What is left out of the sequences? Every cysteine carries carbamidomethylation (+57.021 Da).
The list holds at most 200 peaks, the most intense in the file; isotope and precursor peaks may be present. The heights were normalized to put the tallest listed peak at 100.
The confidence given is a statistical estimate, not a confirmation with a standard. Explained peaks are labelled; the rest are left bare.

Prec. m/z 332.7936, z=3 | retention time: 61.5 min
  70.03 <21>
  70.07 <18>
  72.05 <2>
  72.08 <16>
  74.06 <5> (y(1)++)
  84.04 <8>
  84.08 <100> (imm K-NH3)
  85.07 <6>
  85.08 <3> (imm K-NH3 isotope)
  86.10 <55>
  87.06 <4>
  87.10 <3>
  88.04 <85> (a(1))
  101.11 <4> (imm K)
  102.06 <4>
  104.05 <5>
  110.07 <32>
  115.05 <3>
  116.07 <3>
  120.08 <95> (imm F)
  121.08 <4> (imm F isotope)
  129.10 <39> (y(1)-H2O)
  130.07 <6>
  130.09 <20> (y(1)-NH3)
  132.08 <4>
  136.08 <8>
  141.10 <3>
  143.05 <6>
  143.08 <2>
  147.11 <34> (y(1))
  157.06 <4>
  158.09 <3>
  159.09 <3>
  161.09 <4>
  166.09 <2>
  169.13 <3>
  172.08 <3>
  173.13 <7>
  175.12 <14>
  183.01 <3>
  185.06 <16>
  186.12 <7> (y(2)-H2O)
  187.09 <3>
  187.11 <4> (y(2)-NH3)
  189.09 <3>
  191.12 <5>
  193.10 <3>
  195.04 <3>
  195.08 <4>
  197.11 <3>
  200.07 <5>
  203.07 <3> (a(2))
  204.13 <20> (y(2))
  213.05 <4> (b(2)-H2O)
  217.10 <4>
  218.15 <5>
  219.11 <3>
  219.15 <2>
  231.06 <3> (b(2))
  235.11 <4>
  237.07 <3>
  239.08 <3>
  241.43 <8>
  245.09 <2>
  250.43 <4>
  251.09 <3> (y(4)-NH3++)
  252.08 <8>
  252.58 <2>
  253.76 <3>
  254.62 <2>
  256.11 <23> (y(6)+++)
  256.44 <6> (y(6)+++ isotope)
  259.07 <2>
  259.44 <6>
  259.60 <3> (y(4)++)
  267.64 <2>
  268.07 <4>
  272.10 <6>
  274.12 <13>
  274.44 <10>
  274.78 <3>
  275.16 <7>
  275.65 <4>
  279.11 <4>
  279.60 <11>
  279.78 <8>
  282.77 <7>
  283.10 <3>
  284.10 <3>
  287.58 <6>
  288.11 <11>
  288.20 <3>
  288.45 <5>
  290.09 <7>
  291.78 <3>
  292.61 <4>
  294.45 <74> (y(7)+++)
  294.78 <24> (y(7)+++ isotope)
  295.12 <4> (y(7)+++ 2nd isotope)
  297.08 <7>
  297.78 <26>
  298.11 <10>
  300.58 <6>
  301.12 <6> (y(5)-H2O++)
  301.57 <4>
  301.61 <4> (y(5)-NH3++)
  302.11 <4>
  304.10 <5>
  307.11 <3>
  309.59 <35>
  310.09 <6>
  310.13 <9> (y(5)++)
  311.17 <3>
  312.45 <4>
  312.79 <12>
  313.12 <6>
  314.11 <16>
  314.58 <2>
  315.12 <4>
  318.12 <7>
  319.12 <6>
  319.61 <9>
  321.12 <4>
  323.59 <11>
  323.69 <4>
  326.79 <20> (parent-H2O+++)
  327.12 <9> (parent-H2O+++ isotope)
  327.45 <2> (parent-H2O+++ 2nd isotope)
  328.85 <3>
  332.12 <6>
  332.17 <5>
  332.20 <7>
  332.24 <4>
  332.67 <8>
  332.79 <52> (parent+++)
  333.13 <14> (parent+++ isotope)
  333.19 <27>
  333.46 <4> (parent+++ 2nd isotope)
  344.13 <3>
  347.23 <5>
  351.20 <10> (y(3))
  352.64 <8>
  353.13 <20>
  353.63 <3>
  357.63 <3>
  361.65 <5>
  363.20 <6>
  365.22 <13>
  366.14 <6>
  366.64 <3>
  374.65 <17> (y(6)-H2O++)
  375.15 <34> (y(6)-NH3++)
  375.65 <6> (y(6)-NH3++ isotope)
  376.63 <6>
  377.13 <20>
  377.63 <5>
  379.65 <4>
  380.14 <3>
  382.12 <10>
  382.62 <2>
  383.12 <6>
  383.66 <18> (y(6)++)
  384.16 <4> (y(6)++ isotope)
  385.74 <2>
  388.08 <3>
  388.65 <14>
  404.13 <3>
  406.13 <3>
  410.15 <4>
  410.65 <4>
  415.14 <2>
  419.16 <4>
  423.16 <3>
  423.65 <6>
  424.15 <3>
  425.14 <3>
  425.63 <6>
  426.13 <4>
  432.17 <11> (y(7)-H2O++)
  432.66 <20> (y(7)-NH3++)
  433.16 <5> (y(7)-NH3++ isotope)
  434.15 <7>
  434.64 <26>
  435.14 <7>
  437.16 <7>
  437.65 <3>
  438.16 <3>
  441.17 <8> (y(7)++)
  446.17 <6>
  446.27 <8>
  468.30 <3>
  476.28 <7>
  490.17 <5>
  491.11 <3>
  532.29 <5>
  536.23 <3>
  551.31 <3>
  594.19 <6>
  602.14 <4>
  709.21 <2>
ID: DDFTEFGK, carrying a calcium ion in place of two protons (+37.947 Da) at an undetermined site [0.90]
Observed mass: 995.359 Da

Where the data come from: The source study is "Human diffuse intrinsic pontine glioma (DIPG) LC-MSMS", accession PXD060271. The analysed material came from Homo sapiens. The sample: material: cells; extract: anti-Flag immunoprecipitation. The peptides come from proteins digested with trypsin. The spectra come from Q Exactive HF, and fragmentation was by HCD.